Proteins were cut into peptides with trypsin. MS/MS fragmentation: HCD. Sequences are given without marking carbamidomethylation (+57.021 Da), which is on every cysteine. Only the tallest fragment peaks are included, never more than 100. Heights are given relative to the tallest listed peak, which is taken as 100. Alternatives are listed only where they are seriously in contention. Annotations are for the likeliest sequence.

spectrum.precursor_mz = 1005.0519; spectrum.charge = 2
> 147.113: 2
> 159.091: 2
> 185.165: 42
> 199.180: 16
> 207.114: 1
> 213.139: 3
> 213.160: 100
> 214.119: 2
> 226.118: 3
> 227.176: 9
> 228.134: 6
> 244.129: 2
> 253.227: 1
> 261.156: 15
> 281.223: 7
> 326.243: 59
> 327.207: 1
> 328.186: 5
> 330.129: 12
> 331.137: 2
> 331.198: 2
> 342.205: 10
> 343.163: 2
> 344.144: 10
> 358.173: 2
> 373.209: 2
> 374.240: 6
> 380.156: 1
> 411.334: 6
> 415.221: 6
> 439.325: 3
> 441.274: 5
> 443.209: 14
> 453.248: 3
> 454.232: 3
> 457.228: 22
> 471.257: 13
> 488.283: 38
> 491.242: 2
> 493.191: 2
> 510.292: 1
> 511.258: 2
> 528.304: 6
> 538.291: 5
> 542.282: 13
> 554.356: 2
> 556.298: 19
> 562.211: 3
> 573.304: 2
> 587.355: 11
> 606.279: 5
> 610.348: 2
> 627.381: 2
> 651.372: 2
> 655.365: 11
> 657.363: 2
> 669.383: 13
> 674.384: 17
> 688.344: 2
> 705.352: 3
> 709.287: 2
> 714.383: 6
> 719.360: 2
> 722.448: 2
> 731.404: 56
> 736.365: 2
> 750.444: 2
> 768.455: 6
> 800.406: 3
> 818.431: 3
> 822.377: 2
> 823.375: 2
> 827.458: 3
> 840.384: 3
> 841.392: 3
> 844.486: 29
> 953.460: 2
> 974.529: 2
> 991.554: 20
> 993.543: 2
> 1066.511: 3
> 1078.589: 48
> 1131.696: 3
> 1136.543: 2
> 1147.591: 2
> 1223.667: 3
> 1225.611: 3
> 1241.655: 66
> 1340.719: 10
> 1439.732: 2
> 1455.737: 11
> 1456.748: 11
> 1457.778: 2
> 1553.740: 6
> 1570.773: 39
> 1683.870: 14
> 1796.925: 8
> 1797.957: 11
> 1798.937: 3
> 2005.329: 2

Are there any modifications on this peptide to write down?
Modifications to report: none.

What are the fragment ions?
147.113 = y1 +K, 261.156 = y2 +N, 374.240 = y3 +L, 488.283 = y4 +N, 587.355 = y5 +V, 674.384 = y6 +S, 731.404 = y7 +G, 844.486 = y8 +L, 991.554 = y9 +F, 1078.589 = y10 +S, 1241.655 = y11 +Y, 1340.719 = y12 +V, 1455.737 = y13 +D, 1570.773 = y14 +D, 1683.870 = y15 +I, 1796.925 = y16 +L, 213.160 = b2 +IV, 326.243 = b3 +L, 439.325 = b4 +I, 554.356 = b5 +D, 669.383 = b6 +D, 768.455 = b7 +V, 244.129 = y2-NH3, 471.257 = y4-NH3, 657.363 = y6-NH3, 714.383 = y7-NH3, 827.458 = y8-NH3, 974.529 = y9-NH3, 1553.740 = y14-NH3, 651.372 = b6-H2O, 750.444 = b7-H2O, 1147.591 = b10-H2O, 185.165 = a2, 411.334 = a4, 199.180 = LI-CO internal, 214.119 = VN internal, 227.176 = LI internal, 228.134 = NL internal, 330.129 = DDV internal, 342.205 = LID internal, 344.144 = IDD internal, 358.173 = GSVN internal, 457.228 = LIDD internal, 493.191 = DDVY internal, 511.258 = YSFL internal, 1456.748 = y13 M+1

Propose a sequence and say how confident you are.
- IVLIDDVYSFLGSVNLNK 99%